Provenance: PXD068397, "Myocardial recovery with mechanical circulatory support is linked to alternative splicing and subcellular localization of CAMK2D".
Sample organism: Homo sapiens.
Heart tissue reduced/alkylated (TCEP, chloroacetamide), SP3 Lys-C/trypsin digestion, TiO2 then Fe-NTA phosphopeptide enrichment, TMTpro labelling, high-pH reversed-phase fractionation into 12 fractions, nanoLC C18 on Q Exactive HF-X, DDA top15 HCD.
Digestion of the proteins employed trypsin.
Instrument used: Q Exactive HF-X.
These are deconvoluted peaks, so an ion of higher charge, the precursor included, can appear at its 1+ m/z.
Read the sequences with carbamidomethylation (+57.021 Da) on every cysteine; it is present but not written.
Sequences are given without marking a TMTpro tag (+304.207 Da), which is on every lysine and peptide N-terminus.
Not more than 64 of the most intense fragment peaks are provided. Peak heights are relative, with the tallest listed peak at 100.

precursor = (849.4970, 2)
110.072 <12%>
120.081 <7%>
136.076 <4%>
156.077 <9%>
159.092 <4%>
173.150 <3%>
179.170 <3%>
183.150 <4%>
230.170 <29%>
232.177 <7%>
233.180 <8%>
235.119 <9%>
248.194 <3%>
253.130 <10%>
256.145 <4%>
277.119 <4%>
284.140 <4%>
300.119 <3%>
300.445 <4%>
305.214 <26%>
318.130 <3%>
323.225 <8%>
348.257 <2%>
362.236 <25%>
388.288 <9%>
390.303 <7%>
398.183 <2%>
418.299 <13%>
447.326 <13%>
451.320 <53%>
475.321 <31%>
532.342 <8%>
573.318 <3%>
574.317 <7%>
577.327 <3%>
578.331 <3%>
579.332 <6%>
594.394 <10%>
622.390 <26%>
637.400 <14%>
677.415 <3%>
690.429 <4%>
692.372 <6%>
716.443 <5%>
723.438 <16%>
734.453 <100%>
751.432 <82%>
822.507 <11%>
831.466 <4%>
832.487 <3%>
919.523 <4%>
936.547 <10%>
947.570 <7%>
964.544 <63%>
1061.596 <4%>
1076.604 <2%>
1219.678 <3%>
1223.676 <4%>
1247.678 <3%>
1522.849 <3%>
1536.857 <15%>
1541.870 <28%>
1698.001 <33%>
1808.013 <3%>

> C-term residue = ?
K, lysine.

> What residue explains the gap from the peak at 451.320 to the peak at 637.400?
The peaks are 186.080 apart, matching tryptophan (W) with residue mass 186.079.

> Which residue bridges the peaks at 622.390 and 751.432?
The interval measures 129.042 and matches glutamate (E), residue mass 129.043.

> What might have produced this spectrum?
GLFEVNPWK, probability 0.99

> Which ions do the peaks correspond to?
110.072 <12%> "none"
120.081 <7%> "imm F"
136.076 <4%> "none"
156.077 <9%> "none"
159.092 <4%> "imm W"
173.150 <3%> "none"
179.170 <3%> "none"
183.150 <4%> "none"
230.170 <29%> "none"
232.177 <7%> "none"
233.180 <8%> "none"
235.119 <9%> "none"
248.194 <3%> "none"
253.130 <10%> "none"
256.145 <4%> "PW-CO internal"
277.119 <4%> "FE internal"
284.140 <4%> "PW internal"
300.119 <3%> "none"
300.445 <4%> "none"
305.214 <26%> "whole tag"
318.130 <3%> "none"
323.225 <8%> "none"
348.257 <2%> "none"
362.236 <25%> "b1"
388.288 <9%> "none"
390.303 <7%> "none"
398.183 <2%> "NPW internal"
418.299 <13%> "none"
447.326 <13%> "a2"
451.320 <53%> "y1"
475.321 <31%> "b2"
532.342 <8%> "none"
573.318 <3%> "none"
574.317 <7%> "none"
577.327 <3%> "none"
578.331 <3%> "none"
579.332 <6%> "none"
594.394 <10%> "a3"
622.390 <26%> "b3"
637.400 <14%> "y2"
677.415 <3%> "none"
690.429 <4%> "none"
692.372 <6%> "none"
716.443 <5%> "y3-H2O"
723.438 <16%> "a4"
734.453 <100%> "y3"
751.432 <82%> "b4"
822.507 <11%> "none"
831.466 <4%> "y4-NH3"
832.487 <3%> "b5-H2O"
919.523 <4%> "none"
936.547 <10%> "a6"
947.570 <7%> "y5"
964.544 <63%> "b6"
1061.596 <4%> "b7"
1076.604 <2%> "y6"
1219.678 <3%> "a8"
1223.676 <4%> "y7"
1247.678 <3%> "b8"
1522.849 <3%> "none"
1536.857 <15%> "none"
1541.870 <28%> "none"
1698.001 <33%> "none"
1808.013 <3%> "none"

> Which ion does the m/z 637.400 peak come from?
mz=637.400; ion=y2; description=the last 2 residues (WK), charge 1+